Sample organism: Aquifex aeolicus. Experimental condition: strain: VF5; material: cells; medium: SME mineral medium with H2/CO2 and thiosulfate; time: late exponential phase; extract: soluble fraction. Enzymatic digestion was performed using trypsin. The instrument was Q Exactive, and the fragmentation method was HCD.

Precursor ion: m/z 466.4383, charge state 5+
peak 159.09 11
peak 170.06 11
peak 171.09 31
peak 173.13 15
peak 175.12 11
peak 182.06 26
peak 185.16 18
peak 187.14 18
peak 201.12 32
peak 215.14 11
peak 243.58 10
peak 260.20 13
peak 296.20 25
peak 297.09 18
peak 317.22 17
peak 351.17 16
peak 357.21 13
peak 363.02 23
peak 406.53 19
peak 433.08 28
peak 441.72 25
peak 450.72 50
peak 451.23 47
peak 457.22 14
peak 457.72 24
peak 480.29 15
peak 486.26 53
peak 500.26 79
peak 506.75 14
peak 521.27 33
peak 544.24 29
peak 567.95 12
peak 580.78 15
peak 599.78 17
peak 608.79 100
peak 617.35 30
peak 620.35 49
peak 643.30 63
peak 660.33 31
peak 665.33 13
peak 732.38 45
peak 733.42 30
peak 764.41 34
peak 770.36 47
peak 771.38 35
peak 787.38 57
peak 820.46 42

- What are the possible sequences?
    REEEVKEVLGEEHHFYGIK, 0.99

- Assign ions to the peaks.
  608.79: y10++; 500.26: b8++; 643.30: b5; 450.72: b7++; 451.23: y7++; 764.41: y6; 544.24: b4; 441.72: b7-H2O++; 599.78: y10-H2O++; 317.22: y3; 480.29: y4; 506.75: y8-H2O++; 665.33: y11++; 260.20: y2; 357.21: internal-EVK; 567.95: b14+++

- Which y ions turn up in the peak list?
  y2, y3, y4, y6, y7, y10 and y11.

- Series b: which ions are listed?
  b4, b5, b7, b8 and b14.